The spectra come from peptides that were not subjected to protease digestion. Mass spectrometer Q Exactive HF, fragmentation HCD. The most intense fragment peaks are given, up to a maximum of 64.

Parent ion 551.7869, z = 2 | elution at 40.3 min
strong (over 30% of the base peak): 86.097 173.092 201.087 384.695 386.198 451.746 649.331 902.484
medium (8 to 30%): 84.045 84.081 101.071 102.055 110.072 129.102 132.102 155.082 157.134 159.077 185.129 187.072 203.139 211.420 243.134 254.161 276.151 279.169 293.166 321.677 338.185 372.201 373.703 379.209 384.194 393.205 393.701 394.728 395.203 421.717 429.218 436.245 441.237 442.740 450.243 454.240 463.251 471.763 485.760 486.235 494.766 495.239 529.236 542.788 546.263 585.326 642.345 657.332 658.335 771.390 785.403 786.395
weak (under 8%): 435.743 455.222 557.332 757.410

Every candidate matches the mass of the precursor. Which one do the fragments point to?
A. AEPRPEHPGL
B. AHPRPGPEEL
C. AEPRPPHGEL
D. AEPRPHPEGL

C, AEPRPPHGEL.

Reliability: almost certain, 99%
Assigned peaks: 451.75 = y(8)++, 173.09 = a(2)+, 902.48 = y(8)+, 201.09 = b(2)+, 384.70 = b(7)-NH3++, 86.10 = imm L/I, 649.33 = y(6)+, 254.16 = internal PR, 785.40 = b(7)+, 187.07 = internal GE, 421.72 = b(8)++, 486.24 = b(9)++, 454.24 = b(4)+, 132.10 = y(1)+, 393.21 = b(7)++, 585.33 = internal PRPPH, 102.06 = imm E, 276.15 = b(5)++, 243.13 = y(2)-H2O+, 110.07 = imm H, 84.05 = imm E-H2O, 442.74 = y(8)-H2O++, 642.35 = internal PRPPHG, 159.08 = internal GE-CO, 757.41 = a(7)+, 455.22 = y(4)+